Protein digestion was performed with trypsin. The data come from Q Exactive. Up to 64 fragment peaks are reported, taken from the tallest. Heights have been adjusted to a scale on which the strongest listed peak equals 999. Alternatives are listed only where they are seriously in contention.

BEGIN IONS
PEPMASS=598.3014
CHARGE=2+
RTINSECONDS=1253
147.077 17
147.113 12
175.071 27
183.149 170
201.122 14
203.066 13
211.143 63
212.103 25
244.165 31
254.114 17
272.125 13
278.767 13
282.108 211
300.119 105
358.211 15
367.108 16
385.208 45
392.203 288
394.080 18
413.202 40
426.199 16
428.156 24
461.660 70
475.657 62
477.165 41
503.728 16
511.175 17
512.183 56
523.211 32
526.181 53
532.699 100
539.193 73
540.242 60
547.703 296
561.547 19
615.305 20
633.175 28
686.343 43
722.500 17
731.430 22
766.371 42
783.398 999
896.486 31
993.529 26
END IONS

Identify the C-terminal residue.
Lysine, written K.

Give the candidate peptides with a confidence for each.
* DSPIPAEQNPK | near certain

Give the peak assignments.
m/z 783.398: y7
m/z 392.203: y7(2+)
m/z 282.108: b3-18
m/z 183.149: internal PI-28
m/z 300.119: b3
m/z 211.143: internal PI
m/z 540.242: internal PAEQN
m/z 385.208: a4
m/z 686.343: y6
m/z 766.371: y7-17
m/z 413.202: b4
m/z 244.165: y2
m/z 896.486: y8
m/z 175.071: a2
m/z 993.529: y9
m/z 212.103: internal NP
m/z 615.305: y5
m/z 426.199: internal PAEQ
m/z 358.211: y3
m/z 272.125: a3
m/z 203.066: b2
m/z 147.113: y1

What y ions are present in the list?
y1, y2, y3, y5, y6, y7, y8 and y9.

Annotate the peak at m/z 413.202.
mz=413.202; ion=b4; description=the first 4 residues (DSPI), charge 1+

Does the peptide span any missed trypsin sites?
Zero.